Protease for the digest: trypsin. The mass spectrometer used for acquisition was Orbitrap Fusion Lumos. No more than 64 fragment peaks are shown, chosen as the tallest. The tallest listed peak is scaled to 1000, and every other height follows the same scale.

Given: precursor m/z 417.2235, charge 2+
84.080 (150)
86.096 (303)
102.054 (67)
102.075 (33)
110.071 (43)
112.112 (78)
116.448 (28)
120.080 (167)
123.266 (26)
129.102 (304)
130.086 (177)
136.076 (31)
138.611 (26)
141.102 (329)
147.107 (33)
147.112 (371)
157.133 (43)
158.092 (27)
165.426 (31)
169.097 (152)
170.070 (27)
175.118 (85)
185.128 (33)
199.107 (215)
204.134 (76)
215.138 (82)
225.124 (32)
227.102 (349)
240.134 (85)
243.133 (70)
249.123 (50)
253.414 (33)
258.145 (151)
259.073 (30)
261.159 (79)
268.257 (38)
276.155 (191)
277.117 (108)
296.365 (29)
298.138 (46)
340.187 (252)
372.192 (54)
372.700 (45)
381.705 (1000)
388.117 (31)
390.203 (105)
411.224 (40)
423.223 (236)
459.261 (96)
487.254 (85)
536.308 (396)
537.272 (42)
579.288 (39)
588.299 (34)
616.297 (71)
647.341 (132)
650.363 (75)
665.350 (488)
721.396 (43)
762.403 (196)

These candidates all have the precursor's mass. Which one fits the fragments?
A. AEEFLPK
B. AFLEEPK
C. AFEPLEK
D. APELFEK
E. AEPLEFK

D, that is, APELFEK.

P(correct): 0.99
Explained peaks: 84.08 = K-17 immonium; 86.10 = L/I immonium; 102.05 = E immonium; 120.08 = F immonium; 129.10 = y1-18; 130.09 = y1-17; 141.10 = a2; 147.11 = y1; 169.10 = b2; 199.11 = int(PE-28); 215.14 = int(EL-28); 225.12 = int(EL-18); 227.10 = int(PE); 243.13 = int(EL); 249.12 = int(FE-28); 258.15 = y2-18; 261.16 = int(LF); 276.16 = y2; 277.12 = int(FE); 298.14 = b3; 340.19 = int(PEL); 372.19 = int(ELF-18); 372.70 = y6-18(2+); 381.71 = y6(2+); 390.20 = int(ELF); 411.22 = b4; 423.22 = y3; 487.25 = int(PELF); 536.31 = y4; 616.30 = int(PELFE); 647.34 = y5-18; 665.35 = y5; 762.40 = y6